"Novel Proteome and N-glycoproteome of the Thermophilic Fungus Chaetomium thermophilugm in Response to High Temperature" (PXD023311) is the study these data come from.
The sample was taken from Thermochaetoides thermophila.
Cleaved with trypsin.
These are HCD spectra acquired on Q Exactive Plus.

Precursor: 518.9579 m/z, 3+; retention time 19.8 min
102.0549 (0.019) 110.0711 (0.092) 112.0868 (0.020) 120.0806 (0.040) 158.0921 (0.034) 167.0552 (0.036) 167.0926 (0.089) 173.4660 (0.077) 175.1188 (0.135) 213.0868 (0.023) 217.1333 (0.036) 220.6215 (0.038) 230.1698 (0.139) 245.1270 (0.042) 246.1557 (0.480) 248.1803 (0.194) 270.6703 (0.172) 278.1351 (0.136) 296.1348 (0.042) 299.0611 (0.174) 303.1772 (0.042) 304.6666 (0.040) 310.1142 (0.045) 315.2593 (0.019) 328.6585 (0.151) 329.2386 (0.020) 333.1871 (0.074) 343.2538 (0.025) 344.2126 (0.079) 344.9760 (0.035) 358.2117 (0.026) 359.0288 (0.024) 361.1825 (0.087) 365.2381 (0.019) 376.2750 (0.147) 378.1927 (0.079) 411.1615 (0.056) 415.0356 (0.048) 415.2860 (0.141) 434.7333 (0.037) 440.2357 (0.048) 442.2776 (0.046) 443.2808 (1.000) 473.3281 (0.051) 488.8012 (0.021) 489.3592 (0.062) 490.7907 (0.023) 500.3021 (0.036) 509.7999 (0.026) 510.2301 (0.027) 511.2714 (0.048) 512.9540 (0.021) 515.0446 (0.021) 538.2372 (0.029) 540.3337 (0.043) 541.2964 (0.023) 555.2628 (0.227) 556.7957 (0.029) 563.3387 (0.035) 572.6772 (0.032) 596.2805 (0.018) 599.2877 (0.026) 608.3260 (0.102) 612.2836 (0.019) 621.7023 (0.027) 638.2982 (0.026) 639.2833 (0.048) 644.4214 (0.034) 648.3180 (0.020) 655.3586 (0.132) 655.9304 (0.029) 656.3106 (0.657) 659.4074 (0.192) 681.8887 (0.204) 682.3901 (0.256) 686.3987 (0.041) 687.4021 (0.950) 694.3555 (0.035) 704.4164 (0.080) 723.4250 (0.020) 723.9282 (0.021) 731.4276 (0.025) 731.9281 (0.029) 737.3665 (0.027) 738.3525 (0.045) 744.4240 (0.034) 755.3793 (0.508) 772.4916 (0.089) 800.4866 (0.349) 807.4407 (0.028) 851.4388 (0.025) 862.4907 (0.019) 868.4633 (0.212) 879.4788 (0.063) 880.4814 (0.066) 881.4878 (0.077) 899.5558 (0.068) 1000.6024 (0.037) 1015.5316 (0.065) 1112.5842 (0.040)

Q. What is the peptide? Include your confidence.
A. (tmt)-GGVPFLVTH(cam)DAR (highly likely)

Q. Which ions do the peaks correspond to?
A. 110.0711 = Imm-H, 112.0868 = Imm-R-NH3, 120.0806 = Imm-F, 158.0921 = y1-NH3+, 175.1188 = y1+, 217.1333 = PF-CO internal, 230.1698 = whole tag, 245.1270 = PF internal, 246.1557 = y2+, 278.1351 = y4++, 296.1348 = TH(cam) internal, 310.1142 = H(cam)D internal, 328.6585 = y5++, 344.2126 = b2+, 358.2117 = PFL internal, 361.1825 = y3+, 378.1927 = y6++, 411.1615 = TH(cam)D internal, 415.2860 = a3+, 434.7333 = y7++, 443.2808 = b3+, 510.2301 = VTH(cam)D internal, 512.9540 = p-H2O+++, 538.2372 = y4-NH3+, 540.3337 = b4+, 555.2628 = y4+, 556.7957 = y9++, 638.2982 = y5-H2O+, 639.2833 = y5-NH3+, 655.3586 = b10++, 656.3106 = y5+, 659.4074 = a5+, 687.4021 = b5+, 737.3665 = y6-H2O+, 738.3525 = y6-NH3+, 755.3793 = y6+, 772.4916 = a6+, 800.4866 = b6+, 851.4388 = y7-NH3+, 868.4633 = y7+, 899.5558 = b7+, 1000.6024 = b8+, 1015.5316 = y8+, 1112.5842 = y9+

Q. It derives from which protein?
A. 40S ribosomal protein S4 (CTHT_0012920, G0S1A6, Chaetomium thermophilum), residues 134 to 145.

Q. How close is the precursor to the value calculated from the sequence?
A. +0.1 ppm, based on a calculated m/z of 518.9578.